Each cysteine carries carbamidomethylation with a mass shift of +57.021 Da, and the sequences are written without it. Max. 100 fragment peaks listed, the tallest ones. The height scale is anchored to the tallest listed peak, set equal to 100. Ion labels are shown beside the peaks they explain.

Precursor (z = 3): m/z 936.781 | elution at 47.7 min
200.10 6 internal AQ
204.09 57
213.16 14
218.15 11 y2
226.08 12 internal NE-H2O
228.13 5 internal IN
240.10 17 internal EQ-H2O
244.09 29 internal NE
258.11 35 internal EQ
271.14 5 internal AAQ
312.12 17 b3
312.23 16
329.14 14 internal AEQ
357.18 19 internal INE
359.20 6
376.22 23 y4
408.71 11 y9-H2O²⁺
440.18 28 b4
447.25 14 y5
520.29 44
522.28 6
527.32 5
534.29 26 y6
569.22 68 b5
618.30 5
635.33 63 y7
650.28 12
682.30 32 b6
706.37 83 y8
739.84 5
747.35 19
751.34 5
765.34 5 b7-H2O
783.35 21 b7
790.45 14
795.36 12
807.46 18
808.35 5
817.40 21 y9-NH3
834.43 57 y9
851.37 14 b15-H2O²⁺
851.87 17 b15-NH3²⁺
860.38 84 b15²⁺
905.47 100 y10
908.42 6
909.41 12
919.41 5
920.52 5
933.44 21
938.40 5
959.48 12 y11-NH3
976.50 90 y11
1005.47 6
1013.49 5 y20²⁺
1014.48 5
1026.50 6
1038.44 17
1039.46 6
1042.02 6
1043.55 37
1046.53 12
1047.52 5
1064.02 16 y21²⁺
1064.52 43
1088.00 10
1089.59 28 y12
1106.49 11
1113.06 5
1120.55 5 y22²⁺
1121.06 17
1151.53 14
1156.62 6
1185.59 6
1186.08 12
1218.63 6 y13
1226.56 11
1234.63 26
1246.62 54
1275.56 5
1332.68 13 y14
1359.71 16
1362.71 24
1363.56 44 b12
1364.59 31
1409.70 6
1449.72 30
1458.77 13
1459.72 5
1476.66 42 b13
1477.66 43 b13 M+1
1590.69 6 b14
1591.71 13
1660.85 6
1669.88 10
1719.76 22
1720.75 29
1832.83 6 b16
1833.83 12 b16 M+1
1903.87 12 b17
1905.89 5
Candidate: (-17.03)-QAEQELTDAHEQINELAAQATSASAAK (confidence 0.99)
Modified residues: cyclisation to pyroglutamate on the N-terminus
Calculated monoisotopic mass: 2807.3210 Da
Intensity explained: 59%
Cleavages seen: 18 of 26
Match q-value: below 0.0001

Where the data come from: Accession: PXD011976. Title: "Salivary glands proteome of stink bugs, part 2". The specimen is from Nezara viridula. Proteolytic enzyme: trypsin. Analysis was carried out on Q Exactive Plus.